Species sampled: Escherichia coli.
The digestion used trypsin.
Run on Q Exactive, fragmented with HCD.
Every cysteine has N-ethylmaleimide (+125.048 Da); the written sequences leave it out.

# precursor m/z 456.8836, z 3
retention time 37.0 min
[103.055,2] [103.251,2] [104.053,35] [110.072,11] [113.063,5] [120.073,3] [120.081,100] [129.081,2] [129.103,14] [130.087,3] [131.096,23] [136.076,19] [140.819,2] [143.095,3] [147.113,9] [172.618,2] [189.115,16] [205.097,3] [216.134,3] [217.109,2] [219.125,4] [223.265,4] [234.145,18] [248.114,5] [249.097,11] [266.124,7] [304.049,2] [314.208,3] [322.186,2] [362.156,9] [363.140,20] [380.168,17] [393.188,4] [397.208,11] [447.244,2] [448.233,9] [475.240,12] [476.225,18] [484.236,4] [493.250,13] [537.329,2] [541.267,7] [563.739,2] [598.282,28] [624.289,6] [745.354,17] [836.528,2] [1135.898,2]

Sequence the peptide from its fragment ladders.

Precursor m/z 456.8836, charge 3+, neutral mass 1367.629 Da.

Take water plus a proton (19.018) as the start and read the y series from the C-terminus:
y1 147.113: +128.095 = K
y2 234.145: +87.032 = S
y3 397.208: +163.063 = Y
y4 484.236: +87.028 = S
y5 541.267: +57.031 = G
y6 598.282: +57.015 = G
y7 745.354: +147.072 = F
Difference between MH+ and the last y ion: 623.28 = residues not identified by this step

The b series goes from the N-terminus, and its starting value is a proton (1.007):
b2 266.124: +265.117 = tentatively H + Q, order unknown
b3 380.168: +114.044 = N
b4 493.250: +113.082 = L/I
b5 624.289: +131.039 = M

Result: <265.117>NLMFGGSYSK, incomplete where a mass is shown. L = Leu or Ile.

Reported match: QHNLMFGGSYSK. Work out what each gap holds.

QH weighs 265.117, for the gap of 265.117.
The whole peptide comes to 1367.629 Da, against 1367.629 measured.

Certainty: near certain
Marked peaks: immonium M = 104.053, immonium H = 110.072, immonium F = 120.081, y1-18 = 129.103, y1-17 = 130.087, immonium Y = 136.076, y1 = 147.113, FG internal = 205.097, y2-18 = 216.134, y2 = 234.145, b2-18 = 248.114, b2-17 = 249.097, b2 = 266.124, b3-18 = 362.156, b3-17 = 363.140, b3 = 380.168, y3 = 397.208, b4-18 = 475.240, b4-17 = 476.225, y4 = 484.236, b4 = 493.250, y5 = 541.267, y6 = 598.282, b5 = 624.289, y7 = 745.354